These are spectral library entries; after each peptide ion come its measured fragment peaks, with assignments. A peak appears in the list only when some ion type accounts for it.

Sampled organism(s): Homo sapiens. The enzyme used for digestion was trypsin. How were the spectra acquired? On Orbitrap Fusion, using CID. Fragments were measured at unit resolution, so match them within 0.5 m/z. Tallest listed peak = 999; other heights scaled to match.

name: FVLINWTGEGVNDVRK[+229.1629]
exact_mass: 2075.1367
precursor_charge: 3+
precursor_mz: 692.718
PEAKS
247.03(84) = b2
360.21(151) = b3
376.25(131) = y1
430.79(119) = y5^2
473.29(125) = b4
508.94(153) = y7^2
573.45(69) = y8^2
602.05(386) = y9^2
610.86(415) = y14^3
652.48(529) = y10^2
666.00(64) = b12^2
687.08(272) = prec-18^3
745.63(517) = y11^2
756.38(66) = b6-17
773.37(53) = b6
793.51(98) = y12-18^2
802.65(999) = y12^2
859.35(284) = y13^2
915.75(366) = y14^2
Match probability: 0.99

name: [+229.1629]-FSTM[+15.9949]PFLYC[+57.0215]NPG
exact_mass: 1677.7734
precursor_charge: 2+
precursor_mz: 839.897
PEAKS
287.09(47) = y3
447.13(89) = y4
610.16(469) = y5
712.31(322) = b4
723.30(147) = y6
830.68(111) = prec-18^2
956.43(159) = b6
957.37(38) = b6 isotope
967.34(270) = y8
968.29(39) = y8 isotope
1069.52(999) = b7
1070.57(95) = b7 isotope
1232.55(357) = b8
1392.62(184) = b9
1506.57(632) = b10
1507.51(68) = b10 isotope
Match probability: 0.99

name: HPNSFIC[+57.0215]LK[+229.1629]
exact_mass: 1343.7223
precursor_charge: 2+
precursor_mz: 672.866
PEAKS
235.03(82) = b2
331.07(35) = b3-18
489.26(10) = y2
583.11(13) = b5
604.26(144) = y8^2
649.27(28) = y3
663.84(999) = prec-18^2
996.46(59) = y6
1093.52(32) = y7-17
1110.59(201) = y7
1111.54(24) = y7 isotope
Match probability: 0.99